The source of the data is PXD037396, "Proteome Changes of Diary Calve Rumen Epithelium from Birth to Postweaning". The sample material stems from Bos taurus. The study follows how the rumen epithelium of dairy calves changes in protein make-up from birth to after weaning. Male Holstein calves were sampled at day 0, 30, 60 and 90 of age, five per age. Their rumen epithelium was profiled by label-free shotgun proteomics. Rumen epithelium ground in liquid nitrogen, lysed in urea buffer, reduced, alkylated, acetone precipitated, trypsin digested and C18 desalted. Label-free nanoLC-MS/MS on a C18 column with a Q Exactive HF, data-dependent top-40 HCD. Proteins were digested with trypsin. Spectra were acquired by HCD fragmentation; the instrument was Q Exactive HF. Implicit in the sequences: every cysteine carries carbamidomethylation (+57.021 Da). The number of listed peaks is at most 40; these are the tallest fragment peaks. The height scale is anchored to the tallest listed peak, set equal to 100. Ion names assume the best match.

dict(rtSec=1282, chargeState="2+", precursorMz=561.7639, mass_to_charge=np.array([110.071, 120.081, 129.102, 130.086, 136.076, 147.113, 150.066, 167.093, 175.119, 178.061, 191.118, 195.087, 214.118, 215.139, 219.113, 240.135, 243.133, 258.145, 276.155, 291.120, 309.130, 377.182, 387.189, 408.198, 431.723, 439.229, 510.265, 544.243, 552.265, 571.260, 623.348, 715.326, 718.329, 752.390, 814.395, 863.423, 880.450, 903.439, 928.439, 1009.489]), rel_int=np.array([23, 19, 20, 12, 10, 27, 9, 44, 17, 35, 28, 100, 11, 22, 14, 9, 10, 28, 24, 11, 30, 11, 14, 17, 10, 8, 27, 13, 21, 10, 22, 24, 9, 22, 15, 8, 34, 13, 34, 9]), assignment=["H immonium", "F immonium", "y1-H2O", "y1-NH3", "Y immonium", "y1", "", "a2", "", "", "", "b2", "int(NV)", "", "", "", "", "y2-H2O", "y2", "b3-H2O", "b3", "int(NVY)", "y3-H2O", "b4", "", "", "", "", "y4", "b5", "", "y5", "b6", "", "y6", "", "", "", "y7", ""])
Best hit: GHNVYFEEK, almost certain
Elemental formula: C51H71N13O16; Calculated mass: 1121.5142 Da; Share of listed intensity explained: 62%; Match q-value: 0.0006; From protein: Alpha-2-macroglobulin like 1 (A2ML1, F1MB32); Organism: Bos taurus; Cleavage: one end was not made by the enzyme; Stretches of unproven order: G1-H2